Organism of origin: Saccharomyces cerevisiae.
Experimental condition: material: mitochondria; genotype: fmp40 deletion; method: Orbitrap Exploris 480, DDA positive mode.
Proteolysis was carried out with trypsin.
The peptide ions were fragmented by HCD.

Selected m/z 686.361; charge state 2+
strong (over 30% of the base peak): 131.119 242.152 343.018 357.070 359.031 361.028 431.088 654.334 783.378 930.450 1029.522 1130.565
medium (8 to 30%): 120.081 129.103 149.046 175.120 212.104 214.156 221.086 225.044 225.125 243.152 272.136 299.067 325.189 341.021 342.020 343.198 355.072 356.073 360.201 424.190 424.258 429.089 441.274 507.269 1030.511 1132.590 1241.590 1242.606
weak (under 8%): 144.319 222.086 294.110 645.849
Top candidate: IQTVFEFFANR - 99%
Mods: none | Calculated mass: 1370.6983 Da | Bond coverage: 8 of 10 | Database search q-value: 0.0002 | Source protein: N-acyl-phosphatidylethanolamine-hydrolyzing phospholipase D, mitochondrial (FMP30, Q02883) | Protein positions: 125-135
Peak assignments: 120.08 (imm F), 175.12 (y1), 214.16 (a2), 225.13 (b2-NH3), 242.15 (b2), 272.14 (y2-NH3), 325.19 (b3-H2O), 343.20 (b3), 360.20 (y3), 424.19 (int FEF), 424.26 (b4-H2O), 507.27 (y4), 654.33 (y5), 783.38 (y6), 930.45 (y7), 1029.52 (y8), 1130.57 (y9), 1241.59 (y10-NH3)